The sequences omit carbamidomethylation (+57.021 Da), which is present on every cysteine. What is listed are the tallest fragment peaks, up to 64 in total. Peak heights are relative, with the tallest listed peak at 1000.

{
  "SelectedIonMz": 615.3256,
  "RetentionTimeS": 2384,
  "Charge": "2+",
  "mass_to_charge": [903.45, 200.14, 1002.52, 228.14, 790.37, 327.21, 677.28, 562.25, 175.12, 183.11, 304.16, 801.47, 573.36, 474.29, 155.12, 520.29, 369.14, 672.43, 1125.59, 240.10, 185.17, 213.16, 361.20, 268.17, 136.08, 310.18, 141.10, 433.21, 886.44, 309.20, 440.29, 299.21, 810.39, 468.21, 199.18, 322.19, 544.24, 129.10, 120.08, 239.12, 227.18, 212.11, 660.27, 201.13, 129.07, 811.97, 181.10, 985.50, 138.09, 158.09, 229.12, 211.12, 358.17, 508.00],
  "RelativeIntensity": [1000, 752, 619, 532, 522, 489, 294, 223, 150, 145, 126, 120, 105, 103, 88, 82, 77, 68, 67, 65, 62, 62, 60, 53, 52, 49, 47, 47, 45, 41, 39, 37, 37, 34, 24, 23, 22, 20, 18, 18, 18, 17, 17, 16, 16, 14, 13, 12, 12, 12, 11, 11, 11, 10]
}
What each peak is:
ion	m/z
y1	175.12
y2	304.16
y3	433.21
y4	562.25
y5	677.28
y6	790.37
y7	903.45
y8	1002.52
b2	228.14
b3	327.21
b4	440.29
y1-NH3	158.09
y4-H2O	544.24
y8-NH3	985.50
b3-H2O	309.20
b3-NH3	310.18
a2	200.14
a3	299.21
internal-LV-CO	185.17
internal-LI-CO	199.18
internal-ID-CO	201.13
internal-LV	213.16
internal-LI	227.18
internal-ID	229.12
internal-IDE	358.17
ID: NLVLIDEEER (prob. 99%)
Mass error: +5.5 ppm
Explained intensity: 78%
Protein match: Vacuolar protein sorting-associated protein 26B (VPS26B, Q4G0F5)
Protein positions: 273-282
Protein's organism: Homo sapiens
Order not fixed by the main ion series: N1-L2

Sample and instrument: This one is from Homo sapiens. Fragmentation | HCD.